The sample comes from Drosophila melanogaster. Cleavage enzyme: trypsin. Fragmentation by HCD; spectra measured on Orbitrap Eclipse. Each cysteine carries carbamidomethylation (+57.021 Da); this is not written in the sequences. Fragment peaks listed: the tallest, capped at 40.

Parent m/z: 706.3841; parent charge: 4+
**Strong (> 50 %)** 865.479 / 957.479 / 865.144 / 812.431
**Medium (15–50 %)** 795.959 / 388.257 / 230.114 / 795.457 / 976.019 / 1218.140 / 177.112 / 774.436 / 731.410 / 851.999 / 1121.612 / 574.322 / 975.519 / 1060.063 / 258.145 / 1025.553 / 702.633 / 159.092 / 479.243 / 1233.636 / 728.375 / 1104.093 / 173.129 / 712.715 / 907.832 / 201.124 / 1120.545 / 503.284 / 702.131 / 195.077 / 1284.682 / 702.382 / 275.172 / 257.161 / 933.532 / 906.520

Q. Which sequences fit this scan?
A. TQGQRIASDYLKGRVFEVSLADLQK - 0.99

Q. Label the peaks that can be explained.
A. y2 275.172; y3 388.257; y4 503.284; y5 574.322; y7 774.436; y13^2 731.410; y14^2 795.457; y15^2 851.999; y16^2 933.532; y23^3 865.144; y24^3 907.832; b2 230.114; b9 957.479; b9^2 479.243; b10 1120.545; b11 1233.636; b17^2 975.519; b19^3 712.715; b22^2 1218.140; b22^3 812.431; y2-H2O 257.161; y2-NH3 258.145; y18-H2O^2 1025.553; b19-NH3^2 1060.063; precursor-NH3^4 702.131; internal SL-CO 173.129; internal SL 201.124; precursor-NH3^4+i 702.382; precursor-NH3^4+2i 702.633; y14^2+i 795.959; y23^3+i 865.479; b17^2+i 976.019

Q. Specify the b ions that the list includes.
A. b2, b9, b10, b11, b17, b19 and b22.

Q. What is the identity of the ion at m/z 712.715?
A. Peak m/z 712.715 -> b19^3: the first 19 residues (TQGQRIASDYLKGRVFEVS), charge 3+.

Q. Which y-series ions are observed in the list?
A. y2, y3, y4, y5, y7, y13, y14, y15, y16, y23 and y24.